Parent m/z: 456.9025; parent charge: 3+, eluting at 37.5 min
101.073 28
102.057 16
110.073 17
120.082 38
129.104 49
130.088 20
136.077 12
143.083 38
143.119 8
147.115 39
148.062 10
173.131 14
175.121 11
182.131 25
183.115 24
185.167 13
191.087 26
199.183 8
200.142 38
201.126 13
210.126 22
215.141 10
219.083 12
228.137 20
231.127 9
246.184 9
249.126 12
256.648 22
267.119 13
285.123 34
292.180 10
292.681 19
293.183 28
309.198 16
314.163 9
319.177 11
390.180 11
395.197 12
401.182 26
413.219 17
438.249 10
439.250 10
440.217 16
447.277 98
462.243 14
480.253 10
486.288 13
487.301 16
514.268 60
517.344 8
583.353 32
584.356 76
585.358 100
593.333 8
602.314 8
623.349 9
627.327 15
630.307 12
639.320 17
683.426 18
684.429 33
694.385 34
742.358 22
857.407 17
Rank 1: ERDLLDDVKHE
Probability: 99%
Alternative assignments: none
Mods: none; Molecular formula: C57H93N17O22; Intensity explained: 18%; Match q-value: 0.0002
Identified fragments: {"a_1": 102.057, "immonium H": 110.073, "y_1": 148.062, "b_4-NH3 2+": 249.126, "y_4 2+": 256.648, "y_2": 285.123, "y_5 2+": 314.163, "b_3": 401.182, "y_3": 413.219, "b_4": 514.268, "b_10-H2O 2+": 602.314, "b_7": 857.407}

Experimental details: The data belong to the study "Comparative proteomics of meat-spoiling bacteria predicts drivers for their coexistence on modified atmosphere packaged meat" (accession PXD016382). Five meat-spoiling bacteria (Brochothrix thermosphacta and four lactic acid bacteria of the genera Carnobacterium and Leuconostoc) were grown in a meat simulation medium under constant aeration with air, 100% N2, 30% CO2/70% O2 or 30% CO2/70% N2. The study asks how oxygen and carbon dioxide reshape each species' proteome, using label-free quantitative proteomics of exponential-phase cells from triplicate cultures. Recorded for this sample: material: bacterial cells; medium: meat simulation medium; time: exponential growth phase. The peptides result from digestion with trypsin. The mass spectrometer used was Q Exactive HF-X, with HCD as the fragmentation method.